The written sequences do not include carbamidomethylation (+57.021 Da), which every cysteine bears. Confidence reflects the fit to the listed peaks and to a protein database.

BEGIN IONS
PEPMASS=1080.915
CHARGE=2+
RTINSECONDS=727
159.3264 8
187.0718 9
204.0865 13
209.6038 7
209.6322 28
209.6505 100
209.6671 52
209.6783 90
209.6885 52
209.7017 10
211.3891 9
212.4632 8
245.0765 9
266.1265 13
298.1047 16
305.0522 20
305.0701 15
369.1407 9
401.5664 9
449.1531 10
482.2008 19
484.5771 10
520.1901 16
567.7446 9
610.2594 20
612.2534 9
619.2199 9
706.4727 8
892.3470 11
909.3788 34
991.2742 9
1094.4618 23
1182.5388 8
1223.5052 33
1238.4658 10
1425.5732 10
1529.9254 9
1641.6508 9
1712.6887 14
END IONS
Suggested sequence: HQSEQGNQGQESDSEAEGED - 90%
Chemical formula: C81H121N27O43
Theoretical neutral mass: 2159.8112 Da
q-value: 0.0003
Source protein: SPARC-like protein 1 (Sparcl1, P70663)
Residues: 259-278
Organism: Mus musculus
Neutral mass: 2159.815 Da
Interpreted peaks:
245.0765  y_2-18
266.1265  b_2
449.1531  y_4
482.2008  b_4
520.1901  y_5
610.2594  b_5
612.2534  b_11(2+)
892.3470  b_8-17
909.3788  b_8
1094.4618  b_10
1223.5052  b_11
1425.5732  b_13
1641.6508  b_15
1712.6887  b_16

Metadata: Species of origin: Mus musculus. The study tests how amyloid pathology in the 5xFAD Alzheimer's disease mouse model changes the cerebrospinal fluid proteome, using an improved CSF collection method. CSF from 7-month-old 5xFAD mice and wild-type littermates (n = 5 each) was analysed by label-free LC-MS/MS with both data-dependent and data-independent acquisition. Sample details: material: cerebrospinal fluid. Protease for the digest: trypsin. Fragmentation: HCD; instrument: Q Exactive HF.